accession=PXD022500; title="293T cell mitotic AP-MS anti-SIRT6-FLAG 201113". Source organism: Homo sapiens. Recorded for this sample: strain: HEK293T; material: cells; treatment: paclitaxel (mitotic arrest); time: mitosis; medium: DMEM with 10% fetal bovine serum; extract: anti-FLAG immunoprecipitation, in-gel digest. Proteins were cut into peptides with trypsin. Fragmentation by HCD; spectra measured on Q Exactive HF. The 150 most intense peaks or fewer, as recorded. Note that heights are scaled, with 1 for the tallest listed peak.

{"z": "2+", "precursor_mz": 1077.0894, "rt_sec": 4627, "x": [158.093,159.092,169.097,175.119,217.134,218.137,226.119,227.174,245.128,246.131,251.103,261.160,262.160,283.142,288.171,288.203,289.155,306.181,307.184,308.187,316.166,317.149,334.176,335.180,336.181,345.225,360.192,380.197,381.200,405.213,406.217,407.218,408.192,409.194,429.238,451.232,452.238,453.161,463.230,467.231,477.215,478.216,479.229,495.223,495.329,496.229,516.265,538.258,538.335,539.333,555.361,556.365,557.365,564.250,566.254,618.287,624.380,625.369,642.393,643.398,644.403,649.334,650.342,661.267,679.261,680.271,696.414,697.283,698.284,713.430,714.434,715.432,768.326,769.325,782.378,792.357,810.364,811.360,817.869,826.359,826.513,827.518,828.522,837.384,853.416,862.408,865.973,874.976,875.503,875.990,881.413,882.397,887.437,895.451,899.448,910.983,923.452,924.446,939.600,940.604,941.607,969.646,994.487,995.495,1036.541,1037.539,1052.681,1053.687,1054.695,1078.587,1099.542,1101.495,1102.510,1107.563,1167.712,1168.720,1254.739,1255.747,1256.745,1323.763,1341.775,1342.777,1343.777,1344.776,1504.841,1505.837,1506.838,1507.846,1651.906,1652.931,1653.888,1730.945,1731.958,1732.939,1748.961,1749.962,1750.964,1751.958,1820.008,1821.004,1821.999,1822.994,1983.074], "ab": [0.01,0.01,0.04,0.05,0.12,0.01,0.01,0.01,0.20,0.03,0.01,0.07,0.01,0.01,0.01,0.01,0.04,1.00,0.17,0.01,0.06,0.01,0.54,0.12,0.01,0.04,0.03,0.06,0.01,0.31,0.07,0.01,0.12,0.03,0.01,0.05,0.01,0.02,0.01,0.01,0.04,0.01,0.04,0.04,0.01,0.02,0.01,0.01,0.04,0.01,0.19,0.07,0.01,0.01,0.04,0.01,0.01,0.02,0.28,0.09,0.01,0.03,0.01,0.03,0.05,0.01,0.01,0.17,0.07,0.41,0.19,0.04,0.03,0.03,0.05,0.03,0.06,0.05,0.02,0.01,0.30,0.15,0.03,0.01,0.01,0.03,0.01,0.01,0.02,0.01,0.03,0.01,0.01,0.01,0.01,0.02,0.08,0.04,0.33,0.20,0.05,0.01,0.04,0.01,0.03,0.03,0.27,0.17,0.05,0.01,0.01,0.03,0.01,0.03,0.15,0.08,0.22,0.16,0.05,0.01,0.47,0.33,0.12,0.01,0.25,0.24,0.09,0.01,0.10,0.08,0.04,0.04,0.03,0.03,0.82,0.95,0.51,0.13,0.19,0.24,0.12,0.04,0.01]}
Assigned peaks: 175.12 y1 +R, 288.20 y2 +L, 345.23 y3 +G, 555.36 y5 +PL, 642.39 y6 +S, 713.43 y7 +A, 826.51 y8 +I, 939.60 y9 +L, 1052.68 y10 +I, 1167.71 y11 +D, 1254.74 y12 +S, 1341.78 y13 +S, 1504.84 y14 +Y, 1651.91 y15 +F, 1748.96 y16 +P, 874.98 y16++, 1820.01 y17 +A, 1983.07 y18 +Y, 334.18 b2 +(+57.02)-LY, 405.21 b3 +A, 649.33 b5 +PF, 1101.50 b9, 158.09 y1-NH3, 538.34 y5-NH3, 624.38 y6-H2O, 625.37 y6-NH3, 1323.76 y13-H2O, 1730.95 y16-H2O, 865.97 y16-H2O++, 316.17 b2-H2O, 881.41 b7-H2O, 306.18 a2, 169.10 int AP, 217.13 int PF-CO, 227.17 int IL, 245.13 int PF, 251.10 int YS, 408.19 int PFY, 453.16 int YSSD, 479.23 int YAPF, 495.22 int PFYS, 697.28 int PFYSSD, 218.14 int PF-CO isotope, 246.13 int PF isotope, 307.18 a2 isotope, 308.19 a2 2nd isotope, 335.18 b2 isotope, 336.18 b2 2nd isotope, 406.22 b3 isotope, 407.22 b3 2nd isotope, 409.19 int PFY isotope, 496.23 int PFYS isotope, 556.37 y5 isotope, 557.37 y5 2nd isotope, 643.40 y6 isotope, 644.40 y6 2nd isotope, 650.34 b5 isotope, 698.28 int PFYSSD isotope, 714.43 y7 isotope, 715.43 y7 2nd isotope, 827.52 y8 isotope, 828.52 y8 2nd isotope, 940.60 y9 isotope, 941.61 y9 2nd isotope, 1053.69 y10 isotope, 1054.70 y10 2nd isotope, 1168.72 y11 isotope, 1255.75 y12 isotope, 1256.75 y12 2nd isotope, 1342.78 y13 isotope, 1343.78 y13 2nd isotope, 1344.78 y13 3rd isotope, 1505.84 y14 isotope, 1506.84 y14 2nd isotope, 1507.85 y14 3rd isotope, 1731.96 y16-H2O isotope, 1749.96 y16 isotope, 1750.96 y16 2nd isotope, 1751.96 y16 3rd isotope, 1821.00 y17 isotope, 1822.00 y17 2nd isotope, 1822.99 y17 3rd isotope
Match: (+57.02)-LYAPFYSSDILIASPLGLR (moderate, 75%)